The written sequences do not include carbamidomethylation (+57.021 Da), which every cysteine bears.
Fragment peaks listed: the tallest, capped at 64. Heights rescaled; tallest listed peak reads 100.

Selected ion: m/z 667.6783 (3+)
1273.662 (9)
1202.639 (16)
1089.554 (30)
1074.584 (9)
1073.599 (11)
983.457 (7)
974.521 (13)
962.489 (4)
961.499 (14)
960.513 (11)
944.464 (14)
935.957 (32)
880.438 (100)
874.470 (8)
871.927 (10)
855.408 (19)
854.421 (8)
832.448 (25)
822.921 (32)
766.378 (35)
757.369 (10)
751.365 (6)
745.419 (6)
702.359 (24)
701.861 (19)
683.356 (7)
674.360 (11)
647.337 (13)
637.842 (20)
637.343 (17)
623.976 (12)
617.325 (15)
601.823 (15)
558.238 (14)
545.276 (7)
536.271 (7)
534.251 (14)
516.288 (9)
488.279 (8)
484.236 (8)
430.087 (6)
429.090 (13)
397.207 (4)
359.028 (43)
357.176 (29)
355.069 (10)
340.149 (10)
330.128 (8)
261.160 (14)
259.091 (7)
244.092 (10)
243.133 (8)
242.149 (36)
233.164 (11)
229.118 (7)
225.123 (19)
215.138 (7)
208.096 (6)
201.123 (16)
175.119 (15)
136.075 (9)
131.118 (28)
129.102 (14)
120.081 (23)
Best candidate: LQDLEEALQQ[+0.9840]SKEELAR [50%] or LQDLEEALQ[+0.9840]QSKEELAR [45%]
The fragments leave the site open.
Measured neutral mass: 2000.013 Da
Marked peaks (first sequence):
175.119  y1
201.123  internal DL-CO
215.138  internal LE-CO
225.123  b2-NH3
229.118  internal DL
242.149  b2
243.133  internal LE
244.092  internal QD
259.091  internal EE
330.128  internal EEA
340.149  b3-NH3
357.176  b3
488.279  y4
536.271  y9-H2O++
545.276  y9++
601.823  y10++
617.325  y5
637.343  y11++
637.842  y11++ isotope
701.861  y12++
702.359  y12++ isotope
745.419  y6
757.369  b13++
766.378  y13++
822.921  y14++
832.448  y7
871.927  y15-NH3++
880.438  y15++
935.957  y16-NH3++
944.464  y16++
961.499  y8
1089.554  y9
1202.639  y10
1273.662  y11

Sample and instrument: Source species: Homo sapiens. enzyme=trypsin. These are HCD spectra.